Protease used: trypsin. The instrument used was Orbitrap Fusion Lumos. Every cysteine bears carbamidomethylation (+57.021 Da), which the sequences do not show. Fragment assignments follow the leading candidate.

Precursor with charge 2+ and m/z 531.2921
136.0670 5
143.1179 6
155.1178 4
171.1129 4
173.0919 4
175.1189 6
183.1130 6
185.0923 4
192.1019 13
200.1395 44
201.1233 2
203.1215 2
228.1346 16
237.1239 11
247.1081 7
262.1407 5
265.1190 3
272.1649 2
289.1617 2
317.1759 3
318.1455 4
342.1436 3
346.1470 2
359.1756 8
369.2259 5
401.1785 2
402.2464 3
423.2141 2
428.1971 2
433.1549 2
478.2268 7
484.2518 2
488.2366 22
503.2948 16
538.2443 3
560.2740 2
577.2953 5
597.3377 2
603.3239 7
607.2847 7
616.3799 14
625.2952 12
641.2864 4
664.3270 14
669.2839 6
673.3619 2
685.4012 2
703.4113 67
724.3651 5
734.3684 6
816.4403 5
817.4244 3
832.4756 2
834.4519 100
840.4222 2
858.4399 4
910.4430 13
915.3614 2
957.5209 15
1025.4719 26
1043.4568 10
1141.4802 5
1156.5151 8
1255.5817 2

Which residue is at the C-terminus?
Arginine (R).

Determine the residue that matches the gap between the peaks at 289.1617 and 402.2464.
A residue mass of 113.0841, that of leucine or isoleucine (L/I), matches the observed gap of 113.0847.

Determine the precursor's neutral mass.
1060.570 Da, i.e. (m/z − 1.00728) × 2.

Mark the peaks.
175.1189: y1 +R
289.1617: y2 +N
402.2464: y3 +L
503.2948: y4 +T
616.3799: y5 +I
703.4113: y6 +S
834.4519: y7 +M
228.1346: b2 +NL
359.1756: b3 +M
685.4012: y6-18
816.4403: y7-18
817.4244: y7-17
428.1971: b4-18
200.1395: a2
183.1130: int(SI-18)
201.1233: int(SI)

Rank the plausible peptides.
{"NLMSITLNR": "confident, 99%"}
Probable co-eluting peptide: YTAVMDWVHPEDK, charge 3, m/z 530.91; its peaks: y2 262.1407, b2 265.1190, y4 488.2366, y5 625.2952, y6 724.3651, y7 910.4430, y8 1025.4719, y9 1156.5151, y10 1255.5817